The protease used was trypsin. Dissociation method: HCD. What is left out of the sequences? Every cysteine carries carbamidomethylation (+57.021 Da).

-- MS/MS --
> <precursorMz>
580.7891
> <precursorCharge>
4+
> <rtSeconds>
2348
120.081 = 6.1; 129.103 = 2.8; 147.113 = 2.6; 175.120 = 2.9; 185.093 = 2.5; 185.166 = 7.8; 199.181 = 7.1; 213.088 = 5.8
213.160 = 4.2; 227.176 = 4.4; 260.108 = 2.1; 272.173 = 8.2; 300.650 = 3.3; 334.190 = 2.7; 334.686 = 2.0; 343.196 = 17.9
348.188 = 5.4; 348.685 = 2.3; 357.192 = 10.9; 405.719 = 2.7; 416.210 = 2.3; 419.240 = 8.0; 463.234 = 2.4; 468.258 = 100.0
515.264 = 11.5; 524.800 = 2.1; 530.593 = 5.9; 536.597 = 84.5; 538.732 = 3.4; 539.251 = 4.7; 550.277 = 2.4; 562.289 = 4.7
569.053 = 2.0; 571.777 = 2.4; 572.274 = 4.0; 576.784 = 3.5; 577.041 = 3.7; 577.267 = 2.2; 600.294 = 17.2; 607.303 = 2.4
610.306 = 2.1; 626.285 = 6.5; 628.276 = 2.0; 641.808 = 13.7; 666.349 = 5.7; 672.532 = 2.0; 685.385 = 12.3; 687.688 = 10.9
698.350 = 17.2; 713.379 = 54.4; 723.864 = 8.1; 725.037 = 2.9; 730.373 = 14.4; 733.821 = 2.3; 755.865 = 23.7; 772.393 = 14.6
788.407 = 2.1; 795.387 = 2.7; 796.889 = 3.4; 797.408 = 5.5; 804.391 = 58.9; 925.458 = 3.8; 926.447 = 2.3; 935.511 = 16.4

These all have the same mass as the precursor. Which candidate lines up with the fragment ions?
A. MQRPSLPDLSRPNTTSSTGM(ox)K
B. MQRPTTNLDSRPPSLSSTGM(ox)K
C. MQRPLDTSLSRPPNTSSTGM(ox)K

A, namely MQRPSLPDLSRPNTTSSTGM(ox)K.

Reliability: very strong
Peak labels: 129.10: y1-H2O; 147.11: y1; 185.09: PS internal; 213.09: PD internal; 260.11: b2; 300.65: b5++; 348.19: b6-H2O++; 357.19: b6++; 405.72: b7++; 416.21: b3; 463.23: b8++; 536.60: y15+++; 539.25: y5; 600.29: b5; 626.29: y6; 641.81: y12++; 666.35: y13-CH4SO++; 685.39: a6; 687.69: y19+++; 698.35: y13++; 713.38: b6; 723.86: y14-CH4SO++; 730.37: y20+++; 755.87: y14++; 772.39: y15-CH4SO++; 788.41: b14-H2O++; 795.39: y15-H2O++; 797.41: b14++; 804.39: y15++; 925.46: b8